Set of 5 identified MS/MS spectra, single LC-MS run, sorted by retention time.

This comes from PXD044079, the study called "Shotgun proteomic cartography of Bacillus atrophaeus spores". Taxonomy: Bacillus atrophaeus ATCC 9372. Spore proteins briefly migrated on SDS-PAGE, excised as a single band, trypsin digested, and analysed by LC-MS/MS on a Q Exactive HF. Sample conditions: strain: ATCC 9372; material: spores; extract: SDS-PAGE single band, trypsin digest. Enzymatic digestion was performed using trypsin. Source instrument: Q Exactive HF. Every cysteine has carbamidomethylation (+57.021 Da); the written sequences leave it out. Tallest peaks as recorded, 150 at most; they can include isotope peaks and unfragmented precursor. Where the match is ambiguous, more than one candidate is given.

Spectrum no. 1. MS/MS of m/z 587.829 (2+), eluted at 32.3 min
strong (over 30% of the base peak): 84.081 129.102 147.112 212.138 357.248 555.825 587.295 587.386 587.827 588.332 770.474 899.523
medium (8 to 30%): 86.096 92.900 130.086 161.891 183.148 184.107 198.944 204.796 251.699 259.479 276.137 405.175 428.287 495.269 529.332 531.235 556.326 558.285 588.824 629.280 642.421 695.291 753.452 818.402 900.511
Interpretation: M[+15.9949]KEQITAPIK, 0.99
PTMs: oxidation on M1
Protein match: serine-type D-Ala-D-Ala carboxypeptidase (BATR1942_10020, A0ABM5LYH5)
Stretches of unproven order: M1-K2, P8-I9
Explained peaks:
  147.112 y1
  357.248 y3
  428.287 y4
  529.332 y5
  642.421 y6
  770.474 y7
  899.523 y8
  276.137 b2
  405.175 b3
  818.402 b7
  129.102 y1-H2O
  130.086 y1-NH3
  753.452 y7-NH3
  212.138 b2-CH4SO
  555.825 prec-CH4SO^2
  587.827 prec^2
  84.081 K-NH3 immonium
  86.096 L/I immonium
  556.326 prec-CH4SO^2+i
  588.332 prec^2+i

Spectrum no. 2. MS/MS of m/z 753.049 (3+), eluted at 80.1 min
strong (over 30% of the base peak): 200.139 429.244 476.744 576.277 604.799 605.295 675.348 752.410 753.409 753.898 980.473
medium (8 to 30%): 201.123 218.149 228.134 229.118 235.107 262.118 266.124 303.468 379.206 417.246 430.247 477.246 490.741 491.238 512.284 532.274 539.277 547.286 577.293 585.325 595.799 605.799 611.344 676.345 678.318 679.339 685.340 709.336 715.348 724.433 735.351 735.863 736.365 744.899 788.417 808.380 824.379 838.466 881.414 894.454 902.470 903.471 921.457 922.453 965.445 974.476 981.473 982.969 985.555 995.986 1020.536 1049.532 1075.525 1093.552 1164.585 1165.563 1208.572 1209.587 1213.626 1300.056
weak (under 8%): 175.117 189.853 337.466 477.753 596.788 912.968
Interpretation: AGHIKSDDGVLDFNIVM[+15.9949]PNAK, 0.99
PTMs: oxidation on M17
Protein match: Organic hydroperoxide resistance reductase B (BATR1942_04270, A0ABM5LV27)
Stretches of unproven order: A1-H3, K5-D8, P18-N19, A20-K21
Explained peaks:
  218.149 y2
  429.244 y4
  576.277 y5
  675.348 y6
  788.417 y7
  902.470 y8
  1049.532 y9
  1164.585 y10
  266.124 b3
  379.206 b4
  824.379 b8
  881.414 b9
  980.473 b10
  490.741 b10^2
  1093.552 b11
  547.286 b11^2
  1208.572 b12
  604.799 b12^2
  678.318 b13^2
  735.351 b14^2
  200.139 y2-H2O
  201.123 y2-NH3
  611.344 y6-CH4SO
  724.433 y7-CH4SO
  595.799 b12-H2O^2
  228.134 int(NI)
  229.118 int(LD)
  262.118 int(FN)
  430.247 y4+i
  491.238 b10^2+i
  605.295 b12^2+i
  605.799 b12^2+2i
  676.345 y6+i
  903.471 y8+i
  981.473 b10+i

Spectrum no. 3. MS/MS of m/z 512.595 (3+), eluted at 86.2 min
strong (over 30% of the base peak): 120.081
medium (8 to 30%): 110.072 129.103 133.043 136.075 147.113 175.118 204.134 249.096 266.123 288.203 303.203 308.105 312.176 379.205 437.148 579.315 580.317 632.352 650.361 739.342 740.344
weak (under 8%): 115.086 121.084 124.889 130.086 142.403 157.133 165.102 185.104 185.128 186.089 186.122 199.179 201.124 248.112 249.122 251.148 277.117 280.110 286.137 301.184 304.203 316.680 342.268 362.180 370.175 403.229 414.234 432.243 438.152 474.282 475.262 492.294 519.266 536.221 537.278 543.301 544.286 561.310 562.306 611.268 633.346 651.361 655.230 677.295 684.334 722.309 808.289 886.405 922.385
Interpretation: QHIISAFCFEVGK, 0.99
PTMs: only the fixed ones
Protein match: Catalase (BATR1942_17545, A0ABM5M350)
Stretches of unproven order: Q1-H2, C8-F9
Explained peaks:
  147.113 y1
  204.134 y2
  303.203 y3
  432.243 y4
  739.342 y6
  370.175 y6^2
  886.405 y7
  266.123 b2
  379.205 b3
  492.294 b4
  579.315 b5
  650.361 b6
  129.103 y1-H2O
  130.086 y1-NH3
  186.122 y2-H2O
  414.234 y4-H2O
  722.309 y6-NH3
  248.112 b2-H2O
  249.096 b2-NH3
  362.180 b3-NH3
  474.282 b4-H2O
  475.262 b4-NH3
  561.310 b5-H2O
  562.306 b5-NH3
  632.352 b6-H2O
  633.346 b6-NH3
  316.680 b6-H2O^2
  201.124 int(IS)
  249.122 int(FE-CO)
  251.148 int(HI)
  277.117 int(FE)
  280.110 int(FC-CO)
  286.137 int(EVG)
  308.105 int(FC)
  437.148 int(CFE)
  110.072 H immonium
  120.081 F immonium
  133.043 C(cam) immonium
  121.084 F immonium+i
  304.203 y3+i
  438.152 int(CFE)+i
  580.317 b5+i
  651.361 b6+i
  740.344 y6+i

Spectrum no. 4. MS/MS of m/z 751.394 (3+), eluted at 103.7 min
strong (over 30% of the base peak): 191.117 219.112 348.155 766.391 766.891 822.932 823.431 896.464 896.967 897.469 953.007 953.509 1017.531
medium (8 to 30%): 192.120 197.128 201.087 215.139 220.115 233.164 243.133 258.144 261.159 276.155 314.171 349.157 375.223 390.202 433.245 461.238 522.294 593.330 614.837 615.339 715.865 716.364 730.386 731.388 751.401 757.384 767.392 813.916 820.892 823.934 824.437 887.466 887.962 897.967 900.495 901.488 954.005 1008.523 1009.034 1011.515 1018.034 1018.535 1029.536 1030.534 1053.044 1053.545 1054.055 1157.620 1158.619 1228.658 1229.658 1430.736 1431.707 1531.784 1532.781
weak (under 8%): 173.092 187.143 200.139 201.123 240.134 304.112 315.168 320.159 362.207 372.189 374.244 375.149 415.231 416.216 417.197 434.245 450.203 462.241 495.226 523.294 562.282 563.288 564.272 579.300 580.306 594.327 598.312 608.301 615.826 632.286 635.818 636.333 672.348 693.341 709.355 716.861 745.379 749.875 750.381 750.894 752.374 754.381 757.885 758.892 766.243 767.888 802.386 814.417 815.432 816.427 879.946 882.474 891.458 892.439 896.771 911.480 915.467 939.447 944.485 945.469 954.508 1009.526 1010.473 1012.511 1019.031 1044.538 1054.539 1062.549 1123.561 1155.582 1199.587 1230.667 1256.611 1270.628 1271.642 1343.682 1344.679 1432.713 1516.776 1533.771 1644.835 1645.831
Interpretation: FAELFLTSDAKEGIHAFVEK, 0.99
PTMs: none
Protein match: Enoyl-CoA hydratase (BATR1942_02825, A0ABN3ZBH4)
Stretches of unproven order: G13-I14, E19-K20
Explained peaks:
  276.155 y2
  375.223 y3
  522.294 y4
  593.330 y5
  730.386 y6
  900.495 y8
  1029.536 y9
  1157.620 y10
  1228.658 y11
  614.837 y11^2
  1343.682 y12
  672.348 y12^2
  1430.736 y13
  715.865 y13^2
  1531.784 y14
  766.391 y14^2
  1644.835 y15
  822.932 y15^2
  896.464 y16^2
  953.007 y17^2
  1017.531 y18^2
  1053.044 y19^2
  219.112 b2
  348.155 b3
  461.238 b4
  608.301 b5
  258.144 y2-H2O
  882.474 y8-H2O
  1011.515 y9-H2O
  757.384 y14-H2O^2
  813.916 y15-H2O^2
  887.466 y16-H2O^2
  944.485 y17-NH3^2
  1008.523 y18-H2O^2
  891.458 b8-H2O
  1044.538 b19-H2O^2
  191.117 a2
  320.159 a3
  433.245 a4
  745.379 prec-H2O^3
  173.092 int(AE-CO)
  187.143 int(LT-CO)
  197.128 int(LT-H2O)
  200.139 int(AK)
  201.087 int(AE)
  215.139 int(LT)
  233.164 int(LF-CO)
  243.133 int(EL)
  261.159 int(LF)
  304.112 int(TSD)
  314.171 int(AEL)
  315.168 int(DAK)
  362.207 int(FLT)
  372.189 int(ELF-H2O)
  374.244 int(LFL)
  375.149 int(TSDA)
  390.202 int(ELF)
  417.197 int(LTSD)
  192.120 a2+i
  220.115 b2+i
  349.157 b3+i
  434.245 a4+i
  462.241 b4+i
  523.294 y4+i
  615.339 y11^2+i
  716.364 y13^2+i
  716.861 y13^2+2i
  731.388 y6+i
  757.885 y14-H2O^2+i
  766.891 y14^2+i
  767.392 y14^2+2i
  767.888 y14^2+3i
  814.417 y15-H2O^2+i
  823.431 y15^2+i
  823.934 y15^2+2i
  824.437 y15^2+3i
  887.962 y16-H2O^2+i
  896.967 y16^2+i
  897.469 y16^2+2i
  897.967 y16^2+3i
  953.509 y17^2+i
  954.005 y17^2+2i
  954.508 y17^2+3i
  1012.511 y9-H2O+i
  1018.034 y18^2+i
  1018.535 y18^2+2i
  1019.031 y18^2+3i
  1030.534 y9+i
  1053.545 y19^2+i
  1054.055 y19^2+2i
  1158.619 y10+i
  1229.658 y11+i
  1230.667 y11+2i
  1344.679 y12+i
  1532.781 y14+i
  1533.771 y14+2i
  1645.831 y15+i

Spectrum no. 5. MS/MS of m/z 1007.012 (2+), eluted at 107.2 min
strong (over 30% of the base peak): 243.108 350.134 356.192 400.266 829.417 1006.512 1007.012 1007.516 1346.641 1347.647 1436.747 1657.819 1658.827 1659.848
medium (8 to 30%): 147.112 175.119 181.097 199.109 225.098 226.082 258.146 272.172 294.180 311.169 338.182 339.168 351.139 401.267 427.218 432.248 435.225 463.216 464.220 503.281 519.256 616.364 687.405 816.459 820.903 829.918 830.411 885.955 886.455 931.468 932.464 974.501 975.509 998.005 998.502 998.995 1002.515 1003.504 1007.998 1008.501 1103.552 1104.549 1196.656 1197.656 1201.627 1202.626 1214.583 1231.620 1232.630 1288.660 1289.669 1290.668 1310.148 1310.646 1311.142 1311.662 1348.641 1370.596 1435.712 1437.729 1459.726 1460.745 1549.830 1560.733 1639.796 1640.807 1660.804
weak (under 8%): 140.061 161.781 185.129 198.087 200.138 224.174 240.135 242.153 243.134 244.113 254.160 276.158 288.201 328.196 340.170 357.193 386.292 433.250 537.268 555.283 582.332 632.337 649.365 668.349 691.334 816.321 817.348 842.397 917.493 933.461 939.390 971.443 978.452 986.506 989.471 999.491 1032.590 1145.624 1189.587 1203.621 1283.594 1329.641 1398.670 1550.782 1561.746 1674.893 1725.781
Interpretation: QNLPTIDQTADEALAGVEK, 0.99
PTMs: none
Protein match: Transketolase (BATR1942_06975, A0ABM5LWU4)
Stretches of unproven order: Q1-N2, P4-T5, G16-V17
Explained peaks:
  147.112 y1
  276.158 y2
  432.248 y4
  503.281 y5
  616.364 y6
  687.405 y7
  816.459 y8
  931.468 y9
  1002.515 y10
  1103.552 y11
  1231.620 y12
  1346.641 y13
  1459.726 y14
  1657.819 y16
  829.417 y16^2
  885.955 y17^2
  243.108 b2
  356.192 b3
  258.146 y2-H2O
  1214.583 y12-NH3
  1329.641 y13-NH3
  1639.796 y16-H2O
  1640.807 y16-NH3
  820.903 y16-NH3^2
  225.098 b2-H2O
  226.082 b2-NH3
  338.182 b3-H2O
  339.168 b3-NH3
  537.268 b5-NH3
  649.365 b6-H2O
  328.196 a3
  998.005 prec-H2O^2
  1007.012 prec^2
  181.097 int(PT-H2O)
  185.129 int(AL)
  199.109 int(PT)
  427.218 int(PTID)
  244.113 b2+i
  340.170 b3-NH3+i
  357.193 b3+i
  433.250 y4+i
  829.918 y16^2+i
  886.455 y17^2+i
  932.464 y9+i
  933.461 y9+2i
  998.502 prec-H2O^2+i
  1007.516 prec^2+i
  1104.549 y11+i
  1232.630 y12+i
  1347.647 y13+i
  1348.641 y13+2i
  1658.827 y16+i